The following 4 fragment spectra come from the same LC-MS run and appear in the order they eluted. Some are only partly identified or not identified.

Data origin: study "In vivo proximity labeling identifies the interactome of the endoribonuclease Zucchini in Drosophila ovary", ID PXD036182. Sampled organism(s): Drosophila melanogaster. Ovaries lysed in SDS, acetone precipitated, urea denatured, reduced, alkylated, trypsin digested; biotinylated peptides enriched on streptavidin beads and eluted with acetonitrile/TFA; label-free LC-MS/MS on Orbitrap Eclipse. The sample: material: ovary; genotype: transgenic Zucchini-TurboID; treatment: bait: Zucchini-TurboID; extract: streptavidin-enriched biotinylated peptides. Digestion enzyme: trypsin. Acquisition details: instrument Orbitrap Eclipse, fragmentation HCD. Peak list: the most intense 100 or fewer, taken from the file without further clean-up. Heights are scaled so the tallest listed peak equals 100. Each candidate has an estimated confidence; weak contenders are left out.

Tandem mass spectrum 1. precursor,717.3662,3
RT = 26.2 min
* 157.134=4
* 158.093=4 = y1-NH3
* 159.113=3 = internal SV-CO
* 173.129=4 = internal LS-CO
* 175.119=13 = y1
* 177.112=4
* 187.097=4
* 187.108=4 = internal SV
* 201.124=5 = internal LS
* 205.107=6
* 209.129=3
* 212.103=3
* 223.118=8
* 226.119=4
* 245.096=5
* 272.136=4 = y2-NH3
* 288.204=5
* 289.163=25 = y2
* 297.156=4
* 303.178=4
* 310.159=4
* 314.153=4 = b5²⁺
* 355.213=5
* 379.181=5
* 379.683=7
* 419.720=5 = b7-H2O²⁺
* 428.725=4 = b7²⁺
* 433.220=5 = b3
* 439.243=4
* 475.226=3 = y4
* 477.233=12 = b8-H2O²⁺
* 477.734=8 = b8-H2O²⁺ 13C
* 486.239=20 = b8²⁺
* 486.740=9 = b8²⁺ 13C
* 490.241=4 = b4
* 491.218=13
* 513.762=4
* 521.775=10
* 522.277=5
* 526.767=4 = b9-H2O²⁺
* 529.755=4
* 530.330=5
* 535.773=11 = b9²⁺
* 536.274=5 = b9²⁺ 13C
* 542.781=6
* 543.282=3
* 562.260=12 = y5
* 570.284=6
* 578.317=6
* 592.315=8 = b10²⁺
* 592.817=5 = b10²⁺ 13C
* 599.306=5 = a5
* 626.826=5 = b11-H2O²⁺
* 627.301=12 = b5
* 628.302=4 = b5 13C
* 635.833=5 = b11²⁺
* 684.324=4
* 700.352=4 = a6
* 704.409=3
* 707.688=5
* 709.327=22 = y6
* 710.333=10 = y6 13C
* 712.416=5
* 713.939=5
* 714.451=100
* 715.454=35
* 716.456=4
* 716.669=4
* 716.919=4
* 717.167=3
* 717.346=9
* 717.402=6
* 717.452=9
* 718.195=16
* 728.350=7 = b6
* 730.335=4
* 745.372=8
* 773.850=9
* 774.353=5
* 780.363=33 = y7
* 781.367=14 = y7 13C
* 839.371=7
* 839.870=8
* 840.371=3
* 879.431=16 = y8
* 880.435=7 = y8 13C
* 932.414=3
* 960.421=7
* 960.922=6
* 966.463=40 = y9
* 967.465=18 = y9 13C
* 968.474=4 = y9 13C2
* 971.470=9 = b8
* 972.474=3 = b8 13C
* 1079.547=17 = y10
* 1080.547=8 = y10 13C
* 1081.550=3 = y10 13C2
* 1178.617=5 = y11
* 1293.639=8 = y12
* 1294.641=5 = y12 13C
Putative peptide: RFEGHTKDVLSVAFSADNR at M+1
Posterior probability: 99%
PTMs: none
Theoretical neutral mass: 2148.0712 Da
Protein's organism: Drosophila melanogaster
Observed mass: 2149.077 Da (M+1 peak)

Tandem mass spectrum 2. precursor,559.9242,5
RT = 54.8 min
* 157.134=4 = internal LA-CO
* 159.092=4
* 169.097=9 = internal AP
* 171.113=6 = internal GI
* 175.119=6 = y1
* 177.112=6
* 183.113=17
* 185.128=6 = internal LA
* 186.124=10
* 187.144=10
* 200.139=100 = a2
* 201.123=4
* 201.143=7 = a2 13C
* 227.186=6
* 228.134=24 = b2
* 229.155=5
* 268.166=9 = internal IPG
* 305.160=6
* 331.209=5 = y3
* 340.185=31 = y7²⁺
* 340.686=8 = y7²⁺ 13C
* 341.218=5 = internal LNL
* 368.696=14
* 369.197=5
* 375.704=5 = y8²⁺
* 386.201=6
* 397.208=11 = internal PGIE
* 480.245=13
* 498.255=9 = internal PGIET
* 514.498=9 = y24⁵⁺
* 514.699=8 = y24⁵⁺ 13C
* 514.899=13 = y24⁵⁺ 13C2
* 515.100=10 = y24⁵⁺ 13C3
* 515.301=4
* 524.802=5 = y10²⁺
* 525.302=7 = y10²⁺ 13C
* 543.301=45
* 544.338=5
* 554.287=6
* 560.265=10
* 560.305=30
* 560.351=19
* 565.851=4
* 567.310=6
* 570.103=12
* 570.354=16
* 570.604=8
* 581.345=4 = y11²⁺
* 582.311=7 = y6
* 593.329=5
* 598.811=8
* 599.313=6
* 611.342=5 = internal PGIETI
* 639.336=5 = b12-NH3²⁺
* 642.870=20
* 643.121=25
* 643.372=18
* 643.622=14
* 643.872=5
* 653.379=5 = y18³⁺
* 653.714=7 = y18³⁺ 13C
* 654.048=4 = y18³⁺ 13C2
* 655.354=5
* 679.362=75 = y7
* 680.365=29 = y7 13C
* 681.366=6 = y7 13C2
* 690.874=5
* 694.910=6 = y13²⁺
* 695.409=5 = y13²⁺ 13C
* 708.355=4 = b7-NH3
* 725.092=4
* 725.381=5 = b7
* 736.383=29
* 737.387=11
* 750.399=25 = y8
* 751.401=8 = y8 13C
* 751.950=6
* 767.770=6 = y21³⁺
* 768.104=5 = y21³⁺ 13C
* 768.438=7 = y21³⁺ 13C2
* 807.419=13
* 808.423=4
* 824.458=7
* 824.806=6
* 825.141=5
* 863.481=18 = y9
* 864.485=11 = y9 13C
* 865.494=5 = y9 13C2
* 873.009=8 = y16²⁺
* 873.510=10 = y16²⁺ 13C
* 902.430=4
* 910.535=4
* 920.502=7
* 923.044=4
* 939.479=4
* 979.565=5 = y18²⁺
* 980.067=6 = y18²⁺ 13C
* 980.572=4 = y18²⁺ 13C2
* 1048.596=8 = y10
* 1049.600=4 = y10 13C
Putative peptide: NIPGIETINVDKLNLLK(cam)LAPGGHVGR
Posterior probability: 60%
Competing matches: NIPGIETINVDKLNLLKLAPGGH(cam)VGR (10%)
Observed mass: 2794.585 Da

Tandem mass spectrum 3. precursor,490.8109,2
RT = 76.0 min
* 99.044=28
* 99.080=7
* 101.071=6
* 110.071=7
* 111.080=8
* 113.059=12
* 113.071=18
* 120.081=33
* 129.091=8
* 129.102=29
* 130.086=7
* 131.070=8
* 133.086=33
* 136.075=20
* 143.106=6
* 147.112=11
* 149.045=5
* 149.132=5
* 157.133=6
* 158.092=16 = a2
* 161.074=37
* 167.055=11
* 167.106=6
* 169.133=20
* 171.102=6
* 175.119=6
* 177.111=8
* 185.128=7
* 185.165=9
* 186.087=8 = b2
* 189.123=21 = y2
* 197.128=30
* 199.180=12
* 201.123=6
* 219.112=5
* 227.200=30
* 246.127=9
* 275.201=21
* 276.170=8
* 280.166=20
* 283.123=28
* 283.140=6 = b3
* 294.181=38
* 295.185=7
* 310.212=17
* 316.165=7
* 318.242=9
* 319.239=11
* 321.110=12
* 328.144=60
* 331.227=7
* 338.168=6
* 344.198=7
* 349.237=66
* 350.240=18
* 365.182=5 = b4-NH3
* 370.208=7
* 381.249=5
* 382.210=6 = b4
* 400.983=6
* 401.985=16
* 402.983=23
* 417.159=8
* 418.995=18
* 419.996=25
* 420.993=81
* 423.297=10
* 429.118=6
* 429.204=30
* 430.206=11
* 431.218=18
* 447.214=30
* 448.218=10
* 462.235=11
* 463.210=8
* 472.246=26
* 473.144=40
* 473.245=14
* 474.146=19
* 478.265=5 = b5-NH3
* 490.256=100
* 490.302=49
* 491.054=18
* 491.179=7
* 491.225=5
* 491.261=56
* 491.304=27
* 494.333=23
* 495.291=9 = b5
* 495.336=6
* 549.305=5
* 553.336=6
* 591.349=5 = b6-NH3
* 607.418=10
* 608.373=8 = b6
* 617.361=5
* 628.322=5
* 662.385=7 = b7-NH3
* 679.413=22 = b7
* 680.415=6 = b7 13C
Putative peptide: NAPVILALLG
Posterior probability: 85%
PTMs: none
Theoretical neutral mass: 979.6066 Da
Error: +0.6 ppm
Protein's organism: Drosophila melanogaster
Observed mass: 979.607 Da

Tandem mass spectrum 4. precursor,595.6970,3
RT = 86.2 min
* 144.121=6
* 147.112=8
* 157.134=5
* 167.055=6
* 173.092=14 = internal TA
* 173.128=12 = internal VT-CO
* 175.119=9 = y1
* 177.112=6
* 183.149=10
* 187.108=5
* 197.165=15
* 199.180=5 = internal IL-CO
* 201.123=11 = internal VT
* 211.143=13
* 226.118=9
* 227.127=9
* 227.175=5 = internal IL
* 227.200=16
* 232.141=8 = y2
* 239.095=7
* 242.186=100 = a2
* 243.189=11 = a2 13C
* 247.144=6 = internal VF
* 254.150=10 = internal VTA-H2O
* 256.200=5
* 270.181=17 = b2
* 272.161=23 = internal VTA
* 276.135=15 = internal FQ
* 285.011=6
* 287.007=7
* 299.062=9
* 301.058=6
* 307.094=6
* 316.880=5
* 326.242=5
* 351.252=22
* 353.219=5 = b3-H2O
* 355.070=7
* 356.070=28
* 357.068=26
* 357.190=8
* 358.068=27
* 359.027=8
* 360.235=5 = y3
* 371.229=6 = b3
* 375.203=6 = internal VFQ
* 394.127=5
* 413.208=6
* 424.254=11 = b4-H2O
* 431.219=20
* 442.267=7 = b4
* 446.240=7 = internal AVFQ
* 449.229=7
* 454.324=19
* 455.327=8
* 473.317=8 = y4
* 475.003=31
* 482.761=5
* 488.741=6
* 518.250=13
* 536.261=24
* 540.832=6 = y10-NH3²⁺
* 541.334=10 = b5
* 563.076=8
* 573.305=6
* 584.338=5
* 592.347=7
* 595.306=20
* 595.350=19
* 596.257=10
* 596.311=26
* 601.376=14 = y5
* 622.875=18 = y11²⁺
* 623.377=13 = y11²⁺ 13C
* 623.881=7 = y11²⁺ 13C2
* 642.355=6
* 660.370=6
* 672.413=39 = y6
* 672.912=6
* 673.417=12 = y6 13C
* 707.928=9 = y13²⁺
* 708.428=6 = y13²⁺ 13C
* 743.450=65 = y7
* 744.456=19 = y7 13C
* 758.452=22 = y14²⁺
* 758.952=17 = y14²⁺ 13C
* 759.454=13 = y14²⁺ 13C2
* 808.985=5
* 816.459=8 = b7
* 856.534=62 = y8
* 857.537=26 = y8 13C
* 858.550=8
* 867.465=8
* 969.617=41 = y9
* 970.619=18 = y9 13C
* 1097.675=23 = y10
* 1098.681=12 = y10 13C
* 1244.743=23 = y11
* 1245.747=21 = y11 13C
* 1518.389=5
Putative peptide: (cam)-LVTAVFQILAAQLKGR
Posterior probability: 65%
Observed mass: 1784.069 Da